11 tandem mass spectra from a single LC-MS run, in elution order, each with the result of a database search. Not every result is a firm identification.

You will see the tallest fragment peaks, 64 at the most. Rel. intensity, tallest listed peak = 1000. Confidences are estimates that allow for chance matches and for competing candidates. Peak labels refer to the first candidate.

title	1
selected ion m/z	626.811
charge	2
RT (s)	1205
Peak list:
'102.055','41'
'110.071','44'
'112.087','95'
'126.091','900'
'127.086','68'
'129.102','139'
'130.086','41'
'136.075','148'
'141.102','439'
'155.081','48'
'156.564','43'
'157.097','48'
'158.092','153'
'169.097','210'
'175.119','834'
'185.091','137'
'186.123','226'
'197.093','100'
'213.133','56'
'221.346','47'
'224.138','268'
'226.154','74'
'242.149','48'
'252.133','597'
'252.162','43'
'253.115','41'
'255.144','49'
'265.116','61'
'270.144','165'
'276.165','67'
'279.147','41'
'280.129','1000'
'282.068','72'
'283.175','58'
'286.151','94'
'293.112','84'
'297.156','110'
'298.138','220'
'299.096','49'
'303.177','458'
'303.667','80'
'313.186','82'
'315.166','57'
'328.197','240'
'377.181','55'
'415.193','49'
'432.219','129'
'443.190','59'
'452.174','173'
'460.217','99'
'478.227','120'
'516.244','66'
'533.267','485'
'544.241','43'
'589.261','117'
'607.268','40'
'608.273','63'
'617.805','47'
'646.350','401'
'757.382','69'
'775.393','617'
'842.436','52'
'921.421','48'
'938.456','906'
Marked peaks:
175.119  y1
303.177  y2
432.219  y3
533.267  y4
646.350  y5
775.393  y6
938.456  y7
315.166  b2
478.227  b3
607.268  b4
158.092  y1-NH3
286.151  y2-NH3
415.193  y3-NH3
516.244  y4-NH3
757.382  y6-H2O
921.421  y7-NH3
297.156  b2-H2O
298.138  b2-NH3
460.217  b3-H2O
589.261  b4-H2O
102.055  a1
617.805  parent-H2O 2+
265.116  int. YE-CO
293.112  int. YE
112.087  imm. R-NH3
136.075  imm. Y
Leading candidate: EK(cam)YEITEQR (45%); else (cam)-EKYEITEQR (30%)
Observed mass: 1251.607 Da

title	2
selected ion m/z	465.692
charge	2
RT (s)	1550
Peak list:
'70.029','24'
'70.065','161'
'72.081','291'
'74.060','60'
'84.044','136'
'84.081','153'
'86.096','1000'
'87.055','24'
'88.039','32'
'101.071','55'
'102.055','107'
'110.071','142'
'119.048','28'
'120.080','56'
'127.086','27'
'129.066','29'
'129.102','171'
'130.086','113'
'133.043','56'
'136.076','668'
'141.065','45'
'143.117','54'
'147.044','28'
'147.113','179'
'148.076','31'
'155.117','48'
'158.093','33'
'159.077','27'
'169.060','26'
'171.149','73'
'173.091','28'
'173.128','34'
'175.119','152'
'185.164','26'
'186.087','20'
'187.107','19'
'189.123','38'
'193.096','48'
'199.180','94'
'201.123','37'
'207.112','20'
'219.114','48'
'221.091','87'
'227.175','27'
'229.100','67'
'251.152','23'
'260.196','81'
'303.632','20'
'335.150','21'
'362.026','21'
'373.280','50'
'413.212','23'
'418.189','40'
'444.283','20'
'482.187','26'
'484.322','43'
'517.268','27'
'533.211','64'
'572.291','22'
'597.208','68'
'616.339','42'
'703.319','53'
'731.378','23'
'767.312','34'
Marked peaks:
175.119  y1
335.150  y2
482.187  y3
597.208  y4
767.312  y6
221.091  b2
158.093  y1-NH3
418.189  y3-CH4SO
533.211  y4-CH4SO
703.319  y6-CH4SO
193.096  a2
86.096  imm. L/I
133.043  imm. C(cam)
136.076  imm. Y
Leading candidate: YGLN(deam)M(ox)C(cam)R (90%)
Source protein: Small ribosomal subunit protein uS14 (RPS29, P62273)
Organism: Homo sapiens
Observed mass: 929.369 Da

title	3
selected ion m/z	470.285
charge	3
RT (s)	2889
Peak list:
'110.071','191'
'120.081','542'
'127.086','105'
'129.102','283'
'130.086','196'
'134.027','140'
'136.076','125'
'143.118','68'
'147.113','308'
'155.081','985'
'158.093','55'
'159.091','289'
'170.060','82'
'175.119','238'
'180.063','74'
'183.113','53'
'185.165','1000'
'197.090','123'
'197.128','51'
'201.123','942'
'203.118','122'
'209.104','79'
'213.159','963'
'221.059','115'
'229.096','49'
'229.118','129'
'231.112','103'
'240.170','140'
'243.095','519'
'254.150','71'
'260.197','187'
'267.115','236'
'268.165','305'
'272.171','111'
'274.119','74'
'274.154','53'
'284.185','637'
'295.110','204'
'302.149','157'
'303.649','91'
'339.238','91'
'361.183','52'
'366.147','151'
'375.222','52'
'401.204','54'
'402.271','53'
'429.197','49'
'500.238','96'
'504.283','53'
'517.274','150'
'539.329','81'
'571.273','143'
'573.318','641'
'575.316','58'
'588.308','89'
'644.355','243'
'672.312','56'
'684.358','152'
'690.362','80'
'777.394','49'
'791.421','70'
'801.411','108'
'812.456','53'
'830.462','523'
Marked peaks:
147.113  y1
260.197  y2
402.271  y4
539.329  y5
830.462  y8
213.159  b2
129.102  y1-H2O
130.086  y1-NH3
185.165  a2
254.150  int. VPG
268.165  int. PGI
429.197  int. PGHH
500.238  int. PGHHA
571.273  int. PGHHAA
110.071  imm. H
Leading candidate: VLVPGIPGHHAAIK (90%)
Source protein: WD repeat-containing protein 43 (WDR43, Q15061)
Organism: Homo sapiens
Observed mass: 1407.833 Da

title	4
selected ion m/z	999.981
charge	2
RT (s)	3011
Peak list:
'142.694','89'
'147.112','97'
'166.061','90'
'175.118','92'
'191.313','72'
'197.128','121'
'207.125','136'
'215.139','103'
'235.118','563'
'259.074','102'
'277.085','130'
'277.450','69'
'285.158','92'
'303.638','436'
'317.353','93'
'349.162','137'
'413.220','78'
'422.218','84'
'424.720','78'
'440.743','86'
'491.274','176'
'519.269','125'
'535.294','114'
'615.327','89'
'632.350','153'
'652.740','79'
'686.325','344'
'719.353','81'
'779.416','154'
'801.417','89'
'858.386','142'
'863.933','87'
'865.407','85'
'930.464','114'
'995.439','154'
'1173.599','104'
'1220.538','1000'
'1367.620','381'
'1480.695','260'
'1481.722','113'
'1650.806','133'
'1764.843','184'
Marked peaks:
175.118  y1
686.325  y5
858.386  y7
995.439  y8
1220.538  y10
1367.620  y11
1480.695  y12
1650.806  y14
1764.843  y15
235.118  b2
349.162  b3
519.269  b5
632.350  b6
779.416  b7
615.327  b6-NH3
207.125  a2
491.274  a5
Leading candidate: PHNGLLFPQHGDYQYGR (99%)
Source protein: Solute carrier family 35 member E1 (SLC35E1, Q96K37)
Organism: Homo sapiens
Observed mass: 1997.947 Da

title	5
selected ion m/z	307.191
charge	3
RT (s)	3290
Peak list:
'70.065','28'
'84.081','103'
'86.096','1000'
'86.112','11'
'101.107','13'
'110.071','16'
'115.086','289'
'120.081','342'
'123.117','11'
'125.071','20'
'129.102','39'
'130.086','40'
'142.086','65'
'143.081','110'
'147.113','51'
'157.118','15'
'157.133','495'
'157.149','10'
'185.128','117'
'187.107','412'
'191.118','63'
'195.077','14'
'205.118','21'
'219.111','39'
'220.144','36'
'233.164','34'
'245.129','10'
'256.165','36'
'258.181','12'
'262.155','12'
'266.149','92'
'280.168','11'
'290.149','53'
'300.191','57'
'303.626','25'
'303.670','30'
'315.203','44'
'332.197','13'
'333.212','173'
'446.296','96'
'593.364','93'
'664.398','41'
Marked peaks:
147.113  y1
333.212  y2
446.296  y3
593.364  y4
664.398  y5
185.128  b2
256.165  b3
129.102  y1-H2O
130.086  y1-NH3
315.203  y2-H2O
157.133  a2
115.086  int. AA-CO
143.081  int. AA
191.118  int. AF-CO
219.111  int. AF
290.149  int. AAF
300.191  int. LK(cm)
332.197  int. AFL
84.081  imm. K-NH3
86.096  imm. L/I
101.107  imm. K
120.081  imm. F
Leading candidate: ALAAFLK(cm)K (75%)
Observed mass: 918.551 Da

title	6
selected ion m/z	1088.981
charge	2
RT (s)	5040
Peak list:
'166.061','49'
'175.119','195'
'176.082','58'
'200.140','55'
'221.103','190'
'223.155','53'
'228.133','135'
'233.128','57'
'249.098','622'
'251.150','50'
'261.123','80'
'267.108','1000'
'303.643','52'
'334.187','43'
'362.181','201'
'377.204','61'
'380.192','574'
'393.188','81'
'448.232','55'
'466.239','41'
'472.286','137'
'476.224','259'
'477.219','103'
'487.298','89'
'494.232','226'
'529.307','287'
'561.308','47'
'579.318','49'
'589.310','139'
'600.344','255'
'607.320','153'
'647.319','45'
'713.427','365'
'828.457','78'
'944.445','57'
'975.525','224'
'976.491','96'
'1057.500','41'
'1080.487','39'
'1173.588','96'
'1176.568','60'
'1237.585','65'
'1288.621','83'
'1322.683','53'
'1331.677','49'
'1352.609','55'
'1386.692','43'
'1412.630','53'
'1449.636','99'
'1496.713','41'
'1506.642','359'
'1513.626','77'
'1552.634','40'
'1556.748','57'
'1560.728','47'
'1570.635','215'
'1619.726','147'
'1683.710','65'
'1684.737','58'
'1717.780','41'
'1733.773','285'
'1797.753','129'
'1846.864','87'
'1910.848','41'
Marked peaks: no ion series assigned
Leading candidate: unassigned
Observed mass: 2175.947 Da

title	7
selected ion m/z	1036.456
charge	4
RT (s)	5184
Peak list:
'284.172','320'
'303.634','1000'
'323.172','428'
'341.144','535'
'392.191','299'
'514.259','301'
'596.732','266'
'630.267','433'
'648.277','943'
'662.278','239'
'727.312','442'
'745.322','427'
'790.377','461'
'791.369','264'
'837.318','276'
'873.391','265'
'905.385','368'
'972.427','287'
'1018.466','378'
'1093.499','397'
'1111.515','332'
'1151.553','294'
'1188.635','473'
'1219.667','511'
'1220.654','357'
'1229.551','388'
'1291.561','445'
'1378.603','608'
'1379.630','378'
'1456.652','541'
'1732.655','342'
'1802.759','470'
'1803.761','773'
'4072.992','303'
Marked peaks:
284.172  y2
514.259  y4
790.377  y6
905.385  y7
1018.466  y8
1291.561  y11
1378.603  y12
1802.759  y16
1456.652  y26 2+
648.277  b5
745.322  b6
1229.551  b10
630.267  b5-H2O
727.312  b6-H2O
323.172  int. PPQ
341.144  int. PEN
662.278  int. PENTGY
1803.761  y16 isotope
Leading candidate: LHM(ox)YSPPQC(cam)VPENTGYTYALSSSYSSDALDFETEHK picked at isotope +2 (80%); else LHM(ox)YSPPQC(cam)VPEN(deam)TGYTYALSSSYSSDALDFETEHK picked at isotope +1 (5%)
Source protein: SUN domain-containing protein 1 (SUN1, O94901)
Organism: Homo sapiens
Observed mass: 4141.795 Da (M+2 peak)

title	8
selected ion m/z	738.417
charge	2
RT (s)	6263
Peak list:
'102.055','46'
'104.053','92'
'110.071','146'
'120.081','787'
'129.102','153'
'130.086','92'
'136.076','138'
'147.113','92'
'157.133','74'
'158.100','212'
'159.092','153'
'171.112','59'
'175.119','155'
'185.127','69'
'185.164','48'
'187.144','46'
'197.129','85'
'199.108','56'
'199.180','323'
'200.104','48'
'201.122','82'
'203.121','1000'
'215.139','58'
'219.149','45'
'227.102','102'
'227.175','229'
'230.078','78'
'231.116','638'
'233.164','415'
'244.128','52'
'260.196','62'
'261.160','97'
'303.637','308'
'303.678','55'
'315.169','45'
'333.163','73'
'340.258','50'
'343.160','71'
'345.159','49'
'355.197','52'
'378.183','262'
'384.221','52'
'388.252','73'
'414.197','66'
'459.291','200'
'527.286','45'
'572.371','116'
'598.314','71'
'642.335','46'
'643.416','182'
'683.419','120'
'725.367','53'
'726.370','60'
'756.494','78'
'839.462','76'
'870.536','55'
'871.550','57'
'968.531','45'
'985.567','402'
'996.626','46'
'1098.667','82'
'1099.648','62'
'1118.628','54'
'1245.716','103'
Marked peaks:
147.113  y1
260.196  y2
388.252  y3
459.291  y4
572.371  y5
643.416  y6
756.494  y7
870.536  y8
985.567  y9
1245.716  y11
231.116  b2
378.183  b3
129.102  y1-H2O
130.086  y1-NH3
968.531  y9-NH3
203.121  a2
157.133  int. IA-CO
185.127  int. IA
200.104  int. AQ
230.078  int. N(deam)N
233.164  int. FI-CO
261.160  int. FI
343.160  int. IN(deam)N
384.221  int. ALAQ
414.197  int. N(deam)NIA
104.053  imm. M
120.081  imm. F
Leading candidate: MVFIN(deam)NIALAQIK (90%); else MVFINN(deam)IALAQIK (5%)
Source protein: Leucine-rich PPR motif-containing protein, mitochondrial (LRPPRC, P42704)
Organism: Homo sapiens
Observed mass: 1474.819 Da

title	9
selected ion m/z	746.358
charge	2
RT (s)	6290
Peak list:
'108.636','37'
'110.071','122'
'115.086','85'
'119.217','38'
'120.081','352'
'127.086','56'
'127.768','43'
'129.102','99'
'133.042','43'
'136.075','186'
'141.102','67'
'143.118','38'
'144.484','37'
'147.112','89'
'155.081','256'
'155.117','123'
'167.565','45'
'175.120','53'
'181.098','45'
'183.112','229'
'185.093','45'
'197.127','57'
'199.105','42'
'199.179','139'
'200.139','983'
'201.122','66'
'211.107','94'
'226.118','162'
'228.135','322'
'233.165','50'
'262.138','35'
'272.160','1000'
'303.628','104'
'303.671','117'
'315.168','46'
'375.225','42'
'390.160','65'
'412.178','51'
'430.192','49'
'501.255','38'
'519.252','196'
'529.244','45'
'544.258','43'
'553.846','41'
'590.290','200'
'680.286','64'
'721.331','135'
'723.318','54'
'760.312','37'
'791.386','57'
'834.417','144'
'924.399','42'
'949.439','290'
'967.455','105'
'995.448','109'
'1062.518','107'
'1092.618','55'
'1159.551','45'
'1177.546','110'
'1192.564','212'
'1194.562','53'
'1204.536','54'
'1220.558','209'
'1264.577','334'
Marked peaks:
272.160  y3
949.439  y9
1062.518  y10
1177.546  y11
1264.577  y12
228.135  b2
315.168  b3
430.192  b4
680.286  b6
924.399  b8
995.448  b9
1220.558  b11
1159.551  y11-H2O
211.107  b2-NH3
412.178  b4-H2O
200.139  a2
967.455  a9
1192.564  a11
127.086  int. PG-CO
155.081  int. PG
183.112  int. LS-H2O
201.122  int. LS
226.118  int. PQ
Leading candidate: NLSDIDLMAPQPGV, carrying a sodium ion in place of a proton (+21.982 Da) at an undetermined site (90%)
Source protein: Mitochondrial import receptor subunit TOM6 homolog (TOMM6, Q96B49)
Organism: Homo sapiens
Observed mass: 1490.701 Da

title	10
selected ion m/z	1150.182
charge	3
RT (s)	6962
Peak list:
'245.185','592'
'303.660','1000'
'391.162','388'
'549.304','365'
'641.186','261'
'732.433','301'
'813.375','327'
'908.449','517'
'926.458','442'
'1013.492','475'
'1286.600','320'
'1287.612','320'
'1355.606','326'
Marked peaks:
245.185  y2
813.375  b8
926.458  b9
1013.492  b10
1286.600  b12
908.449  b9-H2O
1287.612  b12 isotope
Leading candidate: SSGEITHTLSC(cam)LSLSEAASM(ox)SGDDNLEDDYLL picked at isotope +2 (55%)
Observed mass: 3447.524 Da (M+2 peak)

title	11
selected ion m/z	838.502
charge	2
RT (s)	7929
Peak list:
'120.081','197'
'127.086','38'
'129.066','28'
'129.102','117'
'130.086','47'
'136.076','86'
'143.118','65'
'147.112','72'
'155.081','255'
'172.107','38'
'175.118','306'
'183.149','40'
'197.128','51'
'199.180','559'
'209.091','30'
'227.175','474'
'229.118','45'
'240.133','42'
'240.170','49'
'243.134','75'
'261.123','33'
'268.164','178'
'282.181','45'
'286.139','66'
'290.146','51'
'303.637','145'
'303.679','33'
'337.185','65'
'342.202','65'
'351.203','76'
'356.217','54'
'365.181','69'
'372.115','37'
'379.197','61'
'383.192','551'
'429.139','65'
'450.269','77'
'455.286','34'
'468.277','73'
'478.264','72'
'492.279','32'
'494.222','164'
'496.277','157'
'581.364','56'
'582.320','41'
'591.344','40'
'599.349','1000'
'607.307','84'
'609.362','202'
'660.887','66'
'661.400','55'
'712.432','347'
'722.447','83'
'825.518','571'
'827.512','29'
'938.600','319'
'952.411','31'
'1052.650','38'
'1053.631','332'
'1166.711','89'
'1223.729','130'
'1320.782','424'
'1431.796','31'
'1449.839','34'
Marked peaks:
175.118  y1
290.146  y2
599.349  y5
712.432  y6
825.518  y7
938.600  y8
1053.631  y9
1166.711  y10
1223.729  y11
1320.782  y12
1449.839  y13
227.175  b2
356.217  b3
582.320  y5-NH3
492.279  b5-H2O
199.180  a2
127.086  int. PG-CO
155.081  int. PG
197.128  int. PV
229.118  int. LN(deam)
243.134  int. LE
268.164  int. PGL
286.139  int. GLN(deam)
342.202  int. LN(deam)I
383.192  int. PGLN(deam)
455.286  int. LN(deam)IL
496.277  int. PGLN(deam)I
609.362  int. PGLN(deam)IL
Leading candidate: ILEPGLN(deam)ILIPVLDR (99%)
Source protein: Stomatin-like protein 2, mitochondrial (STOML2, Q9UJZ1)
Organism: Homo sapiens
Observed mass: 1674.989 Da

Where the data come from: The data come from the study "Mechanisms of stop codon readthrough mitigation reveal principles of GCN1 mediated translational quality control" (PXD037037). The study's record names Caenorhabditis elegans and Homo sapiens. The protein sample was treated with trypsin for digestion. Measured on Q Exactive HF (HCD).